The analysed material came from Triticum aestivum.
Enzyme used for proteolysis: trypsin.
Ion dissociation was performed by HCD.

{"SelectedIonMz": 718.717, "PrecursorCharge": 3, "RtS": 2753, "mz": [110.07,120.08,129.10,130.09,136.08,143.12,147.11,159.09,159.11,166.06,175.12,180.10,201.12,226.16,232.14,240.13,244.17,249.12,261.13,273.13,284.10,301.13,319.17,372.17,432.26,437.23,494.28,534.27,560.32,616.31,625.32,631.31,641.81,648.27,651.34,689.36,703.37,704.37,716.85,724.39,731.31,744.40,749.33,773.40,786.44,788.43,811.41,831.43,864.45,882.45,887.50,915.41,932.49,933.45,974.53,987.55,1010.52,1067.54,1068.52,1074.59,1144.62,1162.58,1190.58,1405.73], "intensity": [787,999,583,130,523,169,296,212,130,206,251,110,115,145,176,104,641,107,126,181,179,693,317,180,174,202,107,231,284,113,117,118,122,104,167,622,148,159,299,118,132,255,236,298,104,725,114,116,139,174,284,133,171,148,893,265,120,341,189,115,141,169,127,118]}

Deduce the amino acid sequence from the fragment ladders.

The precursor's neutral mass is 2153.129 Da, given m/z 718.717 and charge 3+.

Reading from the C-terminal end, the y series starts at water plus a proton (19.018):
y1 175.12: +156.10 = R
y2 232.14: +57.02 = G
y3 319.17: +87.03 = S
y4 432.26: +113.09 = L/I
y5 560.32: +128.06 = Q
y6 689.36: +129.04 = E
y7 788.43: +99.07 = V
y8 887.50: +99.07 = V
y9 974.53: +87.03 = S
Intact peptide (MH+) less the final y ion: 1179.61 = a gap, not read here

b ladder (N-terminus first), start = proton (1.007):
b2 261.13: +260.12 = possibly L/I + M(+15.99), or P + Y
b(n) 724.39: +463.26 = a gap, not read here
b(n) 811.41: +87.02 = S
b(n) 882.45: +71.04 = A
b(n) 1010.52: +128.07 = Q
b(n) 1067.54: +57.02 = G

From b 1067.54, y 974.53 and the neutral mass: 113.07 = L/I

The steps fix [260.12 Da][463.26 Da]SAQGLSVVEQLSGR, where a mass stands for residues that they leave open. I and L are not distinguished.

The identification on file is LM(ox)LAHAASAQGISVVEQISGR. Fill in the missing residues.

260.12 = LM(ox) (calculated 260.119)
463.26 = LAHAA (calculated 463.254)
Calculated mass 2153.126 Da; observed 2153.129 Da.

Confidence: 99%
Assigned peaks: y1 (175.12); y2 (232.14); y3 (319.17); y4 (432.26); y5 (560.32); y6 (689.36); y7 (788.43); y8 (887.50); y9 (974.53); b2 (261.13); b7 (724.39); b8 (811.41); b9 (882.45); b10 (1010.52); b11 (1067.54); b11^2 (534.27); b9-H2O (864.45); b13-H2O^2 (625.32); imm(H) (110.07)